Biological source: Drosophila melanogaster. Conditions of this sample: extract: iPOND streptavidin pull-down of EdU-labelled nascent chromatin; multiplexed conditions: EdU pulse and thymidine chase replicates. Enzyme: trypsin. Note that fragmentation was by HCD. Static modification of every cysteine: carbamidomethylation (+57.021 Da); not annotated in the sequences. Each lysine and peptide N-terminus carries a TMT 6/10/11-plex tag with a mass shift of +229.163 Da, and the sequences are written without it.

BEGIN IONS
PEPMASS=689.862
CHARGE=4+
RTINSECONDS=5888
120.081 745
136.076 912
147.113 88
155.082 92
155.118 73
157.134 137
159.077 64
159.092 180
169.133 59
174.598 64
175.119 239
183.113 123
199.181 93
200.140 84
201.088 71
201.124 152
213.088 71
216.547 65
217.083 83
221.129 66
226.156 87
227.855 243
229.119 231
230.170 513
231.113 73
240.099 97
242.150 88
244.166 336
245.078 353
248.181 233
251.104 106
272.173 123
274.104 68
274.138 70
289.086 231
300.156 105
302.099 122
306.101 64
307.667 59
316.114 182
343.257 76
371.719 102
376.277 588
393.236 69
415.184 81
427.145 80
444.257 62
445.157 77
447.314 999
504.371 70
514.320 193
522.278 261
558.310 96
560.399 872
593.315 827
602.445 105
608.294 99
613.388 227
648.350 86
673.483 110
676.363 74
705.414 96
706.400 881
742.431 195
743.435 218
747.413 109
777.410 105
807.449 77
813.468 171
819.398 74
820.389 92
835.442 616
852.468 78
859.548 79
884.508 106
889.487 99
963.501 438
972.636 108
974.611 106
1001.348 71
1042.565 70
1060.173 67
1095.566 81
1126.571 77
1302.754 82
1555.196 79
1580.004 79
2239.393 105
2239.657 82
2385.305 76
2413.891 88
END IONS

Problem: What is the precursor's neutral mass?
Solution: 2755.419 Da, where the mass equals 4 times (m/z − 1.00728).

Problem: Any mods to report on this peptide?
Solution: No modifications to list.

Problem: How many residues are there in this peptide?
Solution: Its length is 20 residues.

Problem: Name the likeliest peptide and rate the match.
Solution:
1) YEALEQYDEADEVLDAIIAK (confident)

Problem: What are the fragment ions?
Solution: 136.076 (imm Y) | 201.088 (int. EA) | 201.124 (int. EV-CO) | 217.083 (int. DE-CO) | 229.119 (int. EV) | 230.170 (intact tag) | 245.078 (int. DE) | 300.156 (int. LDA) | 316.114 (int. DEA) | 376.277 (y1) | 393.236 (b1) | 415.184 (int. ADEV) | 445.157 (int. EADE) | 447.314 (y2) | 522.278 (b2) | 560.399 (y3) | 593.315 (b3) | 673.483 (y4) | 706.400 (b4) | 807.449 (a5) | 835.442 (b5) | 859.548 (y6) | 963.501 (b6) | 972.636 (y7) | 1126.571 (b7)

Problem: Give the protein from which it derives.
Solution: ER membrane protein complex subunit 2 (EMC2A, Q8SZM8), residues 95 to 114; the same sequence is also encoded elsewhere (other genes: 1).